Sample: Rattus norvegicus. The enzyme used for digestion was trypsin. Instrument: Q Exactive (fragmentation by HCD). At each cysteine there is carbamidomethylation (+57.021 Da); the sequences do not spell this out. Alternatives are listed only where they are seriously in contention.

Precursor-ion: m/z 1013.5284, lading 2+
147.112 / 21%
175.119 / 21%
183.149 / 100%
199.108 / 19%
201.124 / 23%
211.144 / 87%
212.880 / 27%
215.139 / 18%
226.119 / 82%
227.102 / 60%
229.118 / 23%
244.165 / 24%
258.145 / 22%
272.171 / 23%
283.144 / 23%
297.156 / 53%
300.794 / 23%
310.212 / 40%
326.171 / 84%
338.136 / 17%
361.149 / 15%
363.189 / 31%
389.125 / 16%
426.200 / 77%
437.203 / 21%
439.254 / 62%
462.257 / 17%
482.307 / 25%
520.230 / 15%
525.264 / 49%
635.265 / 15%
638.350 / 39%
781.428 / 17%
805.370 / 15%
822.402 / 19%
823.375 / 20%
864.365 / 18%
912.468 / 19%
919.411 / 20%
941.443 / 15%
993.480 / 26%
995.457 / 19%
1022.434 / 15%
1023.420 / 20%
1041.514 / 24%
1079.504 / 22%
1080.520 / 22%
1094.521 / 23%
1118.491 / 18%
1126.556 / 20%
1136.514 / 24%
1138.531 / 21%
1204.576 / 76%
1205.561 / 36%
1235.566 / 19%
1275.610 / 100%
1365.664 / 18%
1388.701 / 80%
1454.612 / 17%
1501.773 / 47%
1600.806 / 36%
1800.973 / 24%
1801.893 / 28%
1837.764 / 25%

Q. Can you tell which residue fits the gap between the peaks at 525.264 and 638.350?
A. The peaks are 113.086 apart, matching leucine or isoleucine (L/I) with residue mass 113.084.

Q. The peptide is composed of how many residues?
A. 18 residues.

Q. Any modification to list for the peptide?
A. No, there is none to report.

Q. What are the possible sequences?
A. {"PQAEVLLAYEMNGQPLPR": "99%"}

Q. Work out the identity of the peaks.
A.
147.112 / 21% [none]
175.119 / 21% [y1]
183.149 / 100% [none]
199.108 / 19% [none]
201.124 / 23% [none]
211.144 / 87% [none]
212.880 / 27% [none]
215.139 / 18% [none]
226.119 / 82% [b2]
227.102 / 60% [none]
229.118 / 23% [none]
244.165 / 24% [none]
258.145 / 22% [none]
272.171 / 23% [y2]
283.144 / 23% [none]
297.156 / 53% [b3]
300.794 / 23% [none]
310.212 / 40% [none]
326.171 / 84% [none]
338.136 / 17% [none]
361.149 / 15% [none]
363.189 / 31% [none]
389.125 / 16% [none]
426.200 / 77% [b4]
437.203 / 21% [none]
439.254 / 62% [none]
462.257 / 17% [none]
482.307 / 25% [y4]
520.230 / 15% [none]
525.264 / 49% [b5]
635.265 / 15% [none]
638.350 / 39% [b6]
781.428 / 17% [y7]
805.370 / 15% [none]
822.402 / 19% [none]
823.375 / 20% [none]
864.365 / 18% [none]
912.468 / 19% [y8]
919.411 / 20% [none]
941.443 / 15% [none]
993.480 / 26% [none]
995.457 / 19% [none]
1022.434 / 15% [none]
1023.420 / 20% [none]
1041.514 / 24% [y9]
1079.504 / 22% [none]
1080.520 / 22% [none]
1094.521 / 23% [none]
1118.491 / 18% [none]
1126.556 / 20% [none]
1136.514 / 24% [none]
1138.531 / 21% [none]
1204.576 / 76% [y10]
1205.561 / 36% [none]
1235.566 / 19% [none]
1275.610 / 100% [y11]
1365.664 / 18% [none]
1388.701 / 80% [y12]
1454.612 / 17% [none]
1501.773 / 47% [y13]
1600.806 / 36% [none]
1800.973 / 24% [none]
1801.893 / 28% [none]
1837.764 / 25% [none]

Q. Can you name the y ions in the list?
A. y1, y2, y4, y7, y8, y9, y10, y11, y12 and y13.

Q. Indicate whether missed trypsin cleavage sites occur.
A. No missed sites.

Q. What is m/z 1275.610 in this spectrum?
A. Peak at m/z 1275.610, assigned y11: the last 11 residues (AYEMNGQPLPR), charge 1+.